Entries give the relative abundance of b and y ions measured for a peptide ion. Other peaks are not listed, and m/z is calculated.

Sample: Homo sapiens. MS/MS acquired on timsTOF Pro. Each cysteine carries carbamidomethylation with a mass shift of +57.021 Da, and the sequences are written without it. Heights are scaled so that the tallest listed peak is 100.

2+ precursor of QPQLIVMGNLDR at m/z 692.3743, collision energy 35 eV
290.146[100.0] y2
574.294[52.0] y5
705.335[83.0] y6
804.403[28.0] y7
917.487[86.0] y8
1030.571[53.0] y9
1158.630[51.0] y10

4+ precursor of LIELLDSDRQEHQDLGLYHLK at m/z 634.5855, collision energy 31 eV
397.256[44.3] y3
592.320[100.0] b10^2
612.330[36.7] y10^2
676.852[74.1] y11^2
730.425[93.0] y6
740.881[52.5] y12^2
846.913[39.9] b14^2
899.472[27.2] b8
958.536[67.7] y8
977.474[32.3] y16^2
1034.016[59.5] y17^2
1086.594[53.2] y9
1090.558[58.8] y18^2

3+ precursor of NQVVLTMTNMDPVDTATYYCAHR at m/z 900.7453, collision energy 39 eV
243.109[58.6] b2
342.177[52.7] b3
441.246[36.1] b4
543.246[33.7] y4
554.330[58.6] b5
706.309[55.6] y5
784.844[39.1] y13^2
869.372[27.2] y6
907.385[59.2] y15^2
970.420[55.6] y7
1073.953[100.0] y18^2
1130.495[39.1] y19^2
1180.029[43.8] y20^2
1229.564[5.3] y21^2

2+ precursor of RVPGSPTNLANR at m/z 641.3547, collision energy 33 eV
497.283[80.0] b5
587.326[77.9] y5
785.426[72.6] y7
809.426[56.8] b8
1026.533[63.1] y10
1107.591[100.0] b11
1125.601[88.4] y11

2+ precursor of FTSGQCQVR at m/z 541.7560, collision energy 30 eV
402.246[64.8] y3
521.235[31.7] b5
562.277[93.9] y4
690.335[29.6] y5
747.357[75.6] y6
834.389[100.0] y7
935.436[56.9] y8

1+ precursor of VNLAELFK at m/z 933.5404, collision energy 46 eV
294.181[83.1] y2
327.203[60.8] b3
407.265[86.9] y3
527.282[100.0] b5
607.345[34.6] y5
640.366[70.0] b6
720.429[21.5] y6
787.435[94.6] b7
834.472[66.9] y7

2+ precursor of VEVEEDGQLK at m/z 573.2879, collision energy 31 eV
388.255[42.8] y3
445.277[30.8] y4
560.304[51.1] y5
689.346[52.2] y6
818.389[28.0] y7
917.457[100.0] y8
1046.500[34.1] y9

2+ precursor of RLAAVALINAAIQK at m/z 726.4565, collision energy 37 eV
388.255[47.8] y3
412.267[48.8] b4
530.330[30.9] y5
582.372[30.9] b6
695.456[51.7] b7
757.457[18.8] y7
808.540[42.0] b8
870.541[37.7] y8
922.583[32.9] b9
993.620[38.2] b10
1064.657[100.0] b11
1177.742[35.3] b12

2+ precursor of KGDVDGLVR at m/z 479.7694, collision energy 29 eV
301.151[23.2] b3
444.293[64.1] y4
515.246[20.3] b5
559.320[31.8] y5
658.388[57.1] y6
685.352[20.6] b7
773.415[34.4] y7
784.420[23.2] b8
830.437[100.0] y8